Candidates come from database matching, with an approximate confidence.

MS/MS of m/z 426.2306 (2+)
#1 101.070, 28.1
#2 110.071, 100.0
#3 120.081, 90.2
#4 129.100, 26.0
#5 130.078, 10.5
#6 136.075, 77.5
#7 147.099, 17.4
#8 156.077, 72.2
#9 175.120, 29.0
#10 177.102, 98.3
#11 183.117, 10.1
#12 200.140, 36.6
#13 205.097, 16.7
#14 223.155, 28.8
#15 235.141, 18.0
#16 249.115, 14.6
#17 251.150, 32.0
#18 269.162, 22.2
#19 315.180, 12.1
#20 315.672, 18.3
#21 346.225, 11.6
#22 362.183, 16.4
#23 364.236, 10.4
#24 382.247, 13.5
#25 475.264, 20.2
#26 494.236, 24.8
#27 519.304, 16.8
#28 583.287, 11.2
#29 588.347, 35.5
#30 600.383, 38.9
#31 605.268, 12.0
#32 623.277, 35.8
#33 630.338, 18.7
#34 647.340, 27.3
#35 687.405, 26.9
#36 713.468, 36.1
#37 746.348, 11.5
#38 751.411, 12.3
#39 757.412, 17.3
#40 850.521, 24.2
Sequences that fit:
#1 GFQHLLH: 0.99
Modifications: none
Chemical formula: C40H58N12O9
Precursor mass error: +2.0 ppm
Matched intensity: 46%
Observed mass: 850.447 Da
Stretches of unproven order: G1-F2
Marked peaks:
#1 101.070, 28.1 "imm Q"
#2 110.071, 100.0 "imm H"
#3 120.081, 90.2 "imm F"
#4 129.100, 26.0 "unknown"
#5 130.078, 10.5 "unknown"
#6 136.075, 77.5 "unknown"
#7 147.099, 17.4 "unknown"
#8 156.077, 72.2 "y1"
#9 175.120, 29.0 "unknown"
#10 177.102, 98.3 "a2"
#11 183.117, 10.1 "unknown"
#12 200.140, 36.6 "unknown"
#13 205.097, 16.7 "b2"
#14 223.155, 28.8 "unknown"
#15 235.141, 18.0 "unknown"
#16 249.115, 14.6 "unknown"
#17 251.150, 32.0 "y2-H2O"
#18 269.162, 22.2 "y2"
#19 315.180, 12.1 "unknown"
#20 315.672, 18.3 "y5-NH3^2+"
#21 346.225, 11.6 "unknown"
#22 362.183, 16.4 "unknown"
#23 364.236, 10.4 "y3-H2O"
#24 382.247, 13.5 "y3"
#25 475.264, 20.2 "unknown"
#26 494.236, 24.8 "unknown"
#27 519.304, 16.8 "y4"
#28 583.287, 11.2 "unknown"
#29 588.347, 35.5 "unknown"
#30 600.383, 38.9 "unknown"
#31 605.268, 12.0 "unknown"
#32 623.277, 35.8 "unknown"
#33 630.338, 18.7 "y5-NH3"
#34 647.340, 27.3 "unknown"
#35 687.405, 26.9 "unknown"
#36 713.468, 36.1 "unknown"
#37 746.348, 11.5 "unknown"
#38 751.411, 12.3 "unknown"
#39 757.412, 17.3 "unknown"
#40 850.521, 24.2 "unknown"

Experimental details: Cleaved with trypsin.